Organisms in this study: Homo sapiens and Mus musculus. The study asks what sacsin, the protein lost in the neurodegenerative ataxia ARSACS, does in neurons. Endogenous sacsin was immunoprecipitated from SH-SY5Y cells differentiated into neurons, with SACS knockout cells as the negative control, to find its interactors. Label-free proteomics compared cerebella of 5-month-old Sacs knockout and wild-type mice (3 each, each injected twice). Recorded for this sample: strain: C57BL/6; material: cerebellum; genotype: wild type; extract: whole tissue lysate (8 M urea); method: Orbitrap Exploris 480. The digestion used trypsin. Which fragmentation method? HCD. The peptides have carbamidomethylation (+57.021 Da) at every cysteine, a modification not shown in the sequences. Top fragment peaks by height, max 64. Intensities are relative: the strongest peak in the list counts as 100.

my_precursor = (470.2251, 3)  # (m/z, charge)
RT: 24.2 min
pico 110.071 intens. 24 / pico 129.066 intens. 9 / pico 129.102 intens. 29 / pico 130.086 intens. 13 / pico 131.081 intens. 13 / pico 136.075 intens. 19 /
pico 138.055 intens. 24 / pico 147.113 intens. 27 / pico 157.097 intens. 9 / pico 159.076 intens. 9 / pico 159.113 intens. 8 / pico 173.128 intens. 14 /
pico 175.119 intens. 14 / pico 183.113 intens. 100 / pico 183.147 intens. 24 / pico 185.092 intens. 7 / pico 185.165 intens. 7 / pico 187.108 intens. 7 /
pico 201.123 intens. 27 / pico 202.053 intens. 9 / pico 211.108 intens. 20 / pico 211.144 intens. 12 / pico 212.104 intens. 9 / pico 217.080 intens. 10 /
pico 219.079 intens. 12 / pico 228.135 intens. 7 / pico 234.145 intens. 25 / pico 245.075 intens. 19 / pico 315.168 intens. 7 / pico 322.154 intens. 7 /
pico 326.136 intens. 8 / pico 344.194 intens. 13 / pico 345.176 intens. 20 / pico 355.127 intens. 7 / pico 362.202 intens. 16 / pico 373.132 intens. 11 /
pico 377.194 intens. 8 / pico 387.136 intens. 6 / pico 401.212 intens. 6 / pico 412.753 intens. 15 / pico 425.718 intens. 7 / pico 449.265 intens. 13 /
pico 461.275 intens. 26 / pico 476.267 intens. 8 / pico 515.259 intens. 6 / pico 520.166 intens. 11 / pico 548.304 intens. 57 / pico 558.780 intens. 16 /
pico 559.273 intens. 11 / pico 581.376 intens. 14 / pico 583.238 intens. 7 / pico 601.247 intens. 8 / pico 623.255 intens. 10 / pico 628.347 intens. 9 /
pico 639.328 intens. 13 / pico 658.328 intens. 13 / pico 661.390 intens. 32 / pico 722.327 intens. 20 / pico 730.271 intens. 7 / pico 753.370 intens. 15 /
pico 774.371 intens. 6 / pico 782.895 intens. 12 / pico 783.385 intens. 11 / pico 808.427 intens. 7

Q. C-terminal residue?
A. K (lysine).

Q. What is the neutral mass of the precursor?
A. Multiplying (m/z − 1.00728) by 3 gives a neutral mass of 1407.653 Da.

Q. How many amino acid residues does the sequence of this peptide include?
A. 12 residues in total.

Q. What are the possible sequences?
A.
#1 EVDEQM[Oxidation]LSVQSK, probability 99%

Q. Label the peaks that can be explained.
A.
129.102,y1-H2O
130.086,y1-NH3
147.113,y1
201.123,a2
211.108,b2-H2O
234.145,y2
315.168,int(SVQ)
326.136,b3-H2O
344.194,y3-H2O
345.176,y3-NH3
362.202,y3
461.275,y4
548.304,y5
583.238,b5-H2O
601.247,b5
661.390,y6
730.271,b6-H2O
808.427,y7

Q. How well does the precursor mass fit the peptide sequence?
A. m/z calculated: 470.2257. Resulting error: -1.2 ppm.

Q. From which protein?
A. Tubulin beta-4A chain (TUBB4A, P04350, Homo sapiens), residues 325 to 336.

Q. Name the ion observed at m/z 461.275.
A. The m/z 461.275 peak is y4, meaning the last 4 residues (VQSK), charge 1+.

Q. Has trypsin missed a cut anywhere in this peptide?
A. Missed cleavages: none.